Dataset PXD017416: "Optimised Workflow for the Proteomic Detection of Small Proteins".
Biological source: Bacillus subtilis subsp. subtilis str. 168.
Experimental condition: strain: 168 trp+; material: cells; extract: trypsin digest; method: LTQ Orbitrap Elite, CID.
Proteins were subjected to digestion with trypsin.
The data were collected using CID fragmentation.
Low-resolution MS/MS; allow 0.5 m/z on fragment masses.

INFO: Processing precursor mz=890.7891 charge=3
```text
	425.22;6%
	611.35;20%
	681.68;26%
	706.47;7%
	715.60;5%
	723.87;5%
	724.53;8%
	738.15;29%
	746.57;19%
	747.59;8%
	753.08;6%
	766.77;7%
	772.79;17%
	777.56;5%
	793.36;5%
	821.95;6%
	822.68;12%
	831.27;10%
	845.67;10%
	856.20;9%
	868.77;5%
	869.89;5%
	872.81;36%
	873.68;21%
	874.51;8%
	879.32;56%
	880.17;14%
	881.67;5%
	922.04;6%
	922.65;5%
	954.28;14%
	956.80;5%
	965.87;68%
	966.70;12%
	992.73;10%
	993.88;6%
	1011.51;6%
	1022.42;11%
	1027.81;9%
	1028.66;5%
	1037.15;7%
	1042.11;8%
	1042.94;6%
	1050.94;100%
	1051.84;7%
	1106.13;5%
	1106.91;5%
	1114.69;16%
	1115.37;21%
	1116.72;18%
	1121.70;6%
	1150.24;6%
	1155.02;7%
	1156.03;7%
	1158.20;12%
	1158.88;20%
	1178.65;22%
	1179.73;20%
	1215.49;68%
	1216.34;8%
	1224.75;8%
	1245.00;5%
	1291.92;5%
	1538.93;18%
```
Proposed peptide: QLNSQGLSVTVDHLGEFVNSAEVAR [near certain]
PTMs: none
Monoisotopic mass: 2669.3409 Da
Matched intensity: 58%
Bonds covered: 15 of 24
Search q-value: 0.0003
From protein: Proline dehydrogenase 2 (putB, P94390)
Species: Bacillus subtilis
Neutral mass: 2669.345 Da
Annotation:
611.35	b6-NH3
681.68	b13-H2O++
724.53	b7-NH3
746.57	y7
747.59	y7 M+1
772.79	y14++ or y22+++
821.95	y15++
831.27	b16-H2O++
845.67	y8
872.81	y16++
922.04	y17++
954.28	b18-H2O++
956.80	y18-H2O++
965.87	y18++
992.73	y9
993.88	y9 M+1
1022.42	y19++
1050.94	y20++
1114.69	y21++
1121.70	y10
1158.20	y22++
1178.65	y11
1179.73	y11 M+1
1215.49	y23++
1224.75	b12-H2O
1291.92	y12